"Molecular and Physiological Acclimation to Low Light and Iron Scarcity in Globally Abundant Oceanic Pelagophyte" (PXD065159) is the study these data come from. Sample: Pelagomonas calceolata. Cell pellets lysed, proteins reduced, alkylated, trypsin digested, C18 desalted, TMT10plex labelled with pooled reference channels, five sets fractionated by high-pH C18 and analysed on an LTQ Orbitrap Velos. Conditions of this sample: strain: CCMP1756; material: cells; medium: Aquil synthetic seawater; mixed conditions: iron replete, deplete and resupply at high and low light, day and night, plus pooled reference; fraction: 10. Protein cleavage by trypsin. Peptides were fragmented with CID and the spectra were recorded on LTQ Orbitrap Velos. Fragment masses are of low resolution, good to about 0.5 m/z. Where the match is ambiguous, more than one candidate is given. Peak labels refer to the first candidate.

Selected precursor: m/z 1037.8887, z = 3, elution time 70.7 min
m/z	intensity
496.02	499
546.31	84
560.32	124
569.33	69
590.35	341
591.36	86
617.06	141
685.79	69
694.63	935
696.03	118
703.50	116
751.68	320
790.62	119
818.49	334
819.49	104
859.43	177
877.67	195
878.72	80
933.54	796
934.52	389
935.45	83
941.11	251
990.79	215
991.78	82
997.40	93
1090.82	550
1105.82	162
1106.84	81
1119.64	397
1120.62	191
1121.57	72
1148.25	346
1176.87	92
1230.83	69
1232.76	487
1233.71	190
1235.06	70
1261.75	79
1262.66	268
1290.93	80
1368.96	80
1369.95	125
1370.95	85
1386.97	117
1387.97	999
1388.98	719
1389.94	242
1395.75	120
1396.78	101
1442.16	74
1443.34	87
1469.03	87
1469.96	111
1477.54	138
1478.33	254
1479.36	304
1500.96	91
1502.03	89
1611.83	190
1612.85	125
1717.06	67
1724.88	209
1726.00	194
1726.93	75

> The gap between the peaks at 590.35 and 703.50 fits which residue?
A difference of 113.15 is observed; it matches leucine or isoleucine (L/I), residue mass 113.08.

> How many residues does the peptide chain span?
22 residues.

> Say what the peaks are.
* 496.02 = y5++
* 560.32 = b8++
* 590.35 = b4+
* 591.36 = b4+ 13C
* 617.06 = b9++
* 694.63 = y9++
* 703.50 = b5+
* 790.62 = y3+
* 818.49 = b6+
* 819.49 = b6+ 13C
* 859.43 = y12++
* 877.67 = y4+
* 878.72 = y4+ 13C
* 933.54 = b7+
* 934.52 = b7+ 13C
* 990.79 = y5+
* 991.78 = y5+ 13C
* 997.40 = y14++
* 1105.82 = y6+
* 1106.84 = y6+ 13C
* 1119.64 = b8+
* 1120.62 = b8+ 13C
* 1176.87 = y7+
* 1232.76 = b9+
* 1233.71 = b9+ 13C
* 1261.75 = y18++
* 1290.93 = y8+
* 1368.96 = b21++
* 1369.95 = y20++ or y9-H2O+
* 1387.97 = y9+
* 1388.98 = y9+ 13C
* 1395.75 = b10+
* 1396.78 = b10+ 13C
* 1500.96 = y10+
* 1502.03 = y10+ 13C
* 1611.83 = b12+
* 1612.85 = b12+ 13C
* 1717.06 = y12+
* 1724.88 = b13+
* 1726.00 = b13+ 13C

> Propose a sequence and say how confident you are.
[TMT6plex]-SGTDIDDWLYSELPNADLSGK[TMT6plex]K[TMT6plex], 99%

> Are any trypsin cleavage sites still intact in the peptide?
Missed cleavage count: 1; located after K21.